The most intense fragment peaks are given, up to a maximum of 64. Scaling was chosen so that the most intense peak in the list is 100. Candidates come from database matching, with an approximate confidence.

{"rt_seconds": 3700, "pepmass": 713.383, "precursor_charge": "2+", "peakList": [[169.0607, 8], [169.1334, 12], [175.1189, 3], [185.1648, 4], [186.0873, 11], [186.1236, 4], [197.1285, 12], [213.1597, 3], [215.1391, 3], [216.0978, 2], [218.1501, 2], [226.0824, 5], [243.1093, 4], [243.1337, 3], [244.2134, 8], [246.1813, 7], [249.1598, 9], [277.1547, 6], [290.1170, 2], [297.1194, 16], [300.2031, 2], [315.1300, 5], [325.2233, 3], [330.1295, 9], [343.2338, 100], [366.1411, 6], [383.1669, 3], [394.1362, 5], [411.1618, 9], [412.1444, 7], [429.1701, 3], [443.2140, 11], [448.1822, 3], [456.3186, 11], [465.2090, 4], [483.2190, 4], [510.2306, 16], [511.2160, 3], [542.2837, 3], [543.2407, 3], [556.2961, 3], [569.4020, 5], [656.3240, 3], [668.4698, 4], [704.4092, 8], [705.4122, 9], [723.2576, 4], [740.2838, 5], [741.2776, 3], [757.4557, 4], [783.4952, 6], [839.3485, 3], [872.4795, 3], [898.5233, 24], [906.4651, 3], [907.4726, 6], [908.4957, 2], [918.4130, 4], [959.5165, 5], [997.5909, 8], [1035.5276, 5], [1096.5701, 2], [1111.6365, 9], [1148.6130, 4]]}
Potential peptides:
* EGQNVDDVLIPVK | 0.99
Modified residues: none; Monoisotopic mass: 1424.7511 Da; Neutral mass: 1424.751 Da; Order not fixed by the main ion series: E1-Q3, V12-K13
Explained peaks: 169.06 is b2-H2O | 169.13 is int. PV-CO | 185.16 is int. VL-CO | 186.09 is int. GQ | 197.13 is int. PV | 213.16 is int. VL | 243.11 is int. QN | 246.18 is y2 | 297.12 is b3-H2O | 315.13 is b3 | 325.22 is y3-H2O | 330.13 is int. VDD | 343.23 is y3 | 411.16 is b4-H2O | 412.14 is b4-NH3 | 429.17 is b4 | 443.21 is int. DDVL | 456.32 is y4 | 510.23 is b5-H2O | 511.22 is b5-NH3 | 569.40 is y5 | 668.47 is y6 | 740.28 is b7-H2O | 783.50 is y7 | 839.35 is b8-H2O | 898.52 is y8 | 997.59 is y9 | 1111.64 is y10

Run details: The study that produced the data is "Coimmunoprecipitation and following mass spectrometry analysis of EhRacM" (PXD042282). Derived from Entamoeba histolytica HM-1:IMSS. DSP crosslinking, anti-HA agarose immunoprecipitation, HA-peptide elution; SP3 cleanup, reduction/alkylation, on-bead trypsin digestion; nanoLC C18 reverse-phase, Orbitrap Fusion Lumos DDA with HCD; Mascot/Scaffold search. Sample details: strain: HM-1:IMSS; material: trophozoites; genotype: HA-EhRacM overexpression; treatment: DSP crosslinking; medium: BIS medium; extract: anti-HA co-immunoprecipitation eluate. The digesting enzyme was trypsin. MS used: Orbitrap Fusion Lumos.